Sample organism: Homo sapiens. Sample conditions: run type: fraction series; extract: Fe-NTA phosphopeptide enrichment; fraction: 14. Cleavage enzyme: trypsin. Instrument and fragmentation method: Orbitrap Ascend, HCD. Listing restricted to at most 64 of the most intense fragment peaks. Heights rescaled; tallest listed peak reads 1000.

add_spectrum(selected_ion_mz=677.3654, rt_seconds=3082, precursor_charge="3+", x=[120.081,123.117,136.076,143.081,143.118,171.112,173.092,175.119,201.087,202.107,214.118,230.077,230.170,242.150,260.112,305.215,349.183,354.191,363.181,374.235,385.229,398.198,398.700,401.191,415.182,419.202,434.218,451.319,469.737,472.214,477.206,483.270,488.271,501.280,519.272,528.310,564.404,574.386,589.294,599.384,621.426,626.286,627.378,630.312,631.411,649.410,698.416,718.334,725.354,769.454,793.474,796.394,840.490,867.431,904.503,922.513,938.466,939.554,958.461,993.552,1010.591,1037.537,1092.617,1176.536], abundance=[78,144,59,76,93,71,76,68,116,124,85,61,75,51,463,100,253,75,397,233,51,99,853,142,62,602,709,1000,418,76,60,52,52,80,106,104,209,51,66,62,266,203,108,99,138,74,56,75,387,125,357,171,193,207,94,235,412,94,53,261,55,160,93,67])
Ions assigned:
- 451.319: y1
- 564.404: y2
- 621.426: y3
- 793.474: y5
- 922.513: y6
- 993.552: y7
- 1092.617: y8
- 472.214: b1
- 626.286: b3
- 725.354: b4
- 796.394: b5
- 867.431: b6
- 938.466: b7
- 1037.537: b8
- 904.503: y6-H2O
- 488.271: y7-H2O^2
- 528.310: b3-H3PO4
- 627.378: b4-H3PO4
- 698.416: b5-H3PO4
- 769.454: b6-H3PO4
- 840.490: b7-H3PO4
- 939.554: b8-H3PO4
- 1010.591: b9-H3PO4
- 143.081: internal AA
- 143.118: internal VA-CO
- 171.112: internal VA
- 173.092: internal AE-CO
- 201.087: internal AE
- 214.118: internal AAA
- 230.077: internal DGG
- 242.150: internal VAA
- 415.182: internal VAED
- 305.215: intact tag
Proposed peptide: [TMTpro]-S[Phospho]PGVAAAVAEDGGLK[TMTpro] (prob. 0.99)
Monoisotopic mass: 2029.0742 Da
Precursor error: +0.1 ppm
Cleavages seen: 12 of 14
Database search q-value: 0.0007
Protein: DCN1-like protein 5 (DCUN1D5, Q9BTE7)
Residues: 9-23